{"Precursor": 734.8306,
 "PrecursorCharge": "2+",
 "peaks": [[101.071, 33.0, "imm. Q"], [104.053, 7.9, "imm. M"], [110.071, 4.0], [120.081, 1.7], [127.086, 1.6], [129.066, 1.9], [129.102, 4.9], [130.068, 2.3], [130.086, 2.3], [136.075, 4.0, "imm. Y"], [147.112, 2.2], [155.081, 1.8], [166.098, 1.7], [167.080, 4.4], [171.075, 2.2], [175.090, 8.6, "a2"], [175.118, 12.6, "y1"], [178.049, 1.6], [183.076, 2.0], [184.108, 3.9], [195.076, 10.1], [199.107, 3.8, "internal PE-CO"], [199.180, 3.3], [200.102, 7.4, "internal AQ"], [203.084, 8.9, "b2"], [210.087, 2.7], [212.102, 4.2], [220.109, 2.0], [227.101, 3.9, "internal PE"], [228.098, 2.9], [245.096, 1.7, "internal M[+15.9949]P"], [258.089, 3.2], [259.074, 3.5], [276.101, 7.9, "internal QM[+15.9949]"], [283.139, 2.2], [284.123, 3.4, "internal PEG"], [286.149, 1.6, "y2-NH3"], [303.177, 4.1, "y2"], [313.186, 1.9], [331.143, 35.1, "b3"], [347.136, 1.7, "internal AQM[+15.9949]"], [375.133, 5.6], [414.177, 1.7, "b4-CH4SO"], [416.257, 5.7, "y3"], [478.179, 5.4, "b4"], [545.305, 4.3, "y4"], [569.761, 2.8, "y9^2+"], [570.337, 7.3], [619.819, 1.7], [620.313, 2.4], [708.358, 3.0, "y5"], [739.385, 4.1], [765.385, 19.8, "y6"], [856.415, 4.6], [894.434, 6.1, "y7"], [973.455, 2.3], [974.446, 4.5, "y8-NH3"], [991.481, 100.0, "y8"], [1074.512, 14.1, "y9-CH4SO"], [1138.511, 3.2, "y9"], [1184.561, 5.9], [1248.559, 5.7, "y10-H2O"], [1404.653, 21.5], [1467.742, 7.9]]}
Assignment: MAQM[+15.9949]PEGYELQR [99%]
Elemental formula: C61H97N17O21S2; Calculated monoisotopic mass: 1467.6486 Da; Precursor mass error: -1.4 ppm; Matched intensity: 70%; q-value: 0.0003; Precursor neutral mass: 1467.647 Da

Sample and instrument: Proteins were digested with trypsin. Note that the instrument was Q Exactive. Peaks come from MaxQuant's processed lists, in which most multiply charged fragments are given as 1+.